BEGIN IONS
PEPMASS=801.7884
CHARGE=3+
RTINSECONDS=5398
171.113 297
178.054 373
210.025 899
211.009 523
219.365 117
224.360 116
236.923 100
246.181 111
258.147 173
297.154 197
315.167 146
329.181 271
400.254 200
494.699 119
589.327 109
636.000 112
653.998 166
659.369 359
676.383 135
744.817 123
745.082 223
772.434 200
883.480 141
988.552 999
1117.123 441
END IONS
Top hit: AVSGLPLHEAKTAVEKC(+57.02)PGVLVK
Confidence in the match: 0.90
Modified residues: carbamidomethylation on C17 | Calculated monoisotopic mass: 2402.3356 Da | Cleavages seen: 7 of 22 | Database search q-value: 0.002 | Observed mass: 2402.343 Da | Residues whose order the peaks leave open: A1-V2, P6-L7, H8-K16, C17-L21, V22-K23
Assigned peaks:
mz,ion
246.181,y2 +VK
772.434,y7
883.480,y16²⁺
988.552,y18²⁺ +PL
1117.123,y21²⁺ +SGL
745.082,y21³⁺
171.113,b2 +AV
258.147,b3 +S
315.167,b4 +G
297.154,b4-H2O
329.181,internal EAK
400.254,internal KTAV

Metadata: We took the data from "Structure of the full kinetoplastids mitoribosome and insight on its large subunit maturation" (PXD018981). The study's record names Leishmania tarentolae and Trypanosoma cruzi cruzi. The proteins had been digested by trypsin. For these measurements the instrument was Q Exactive.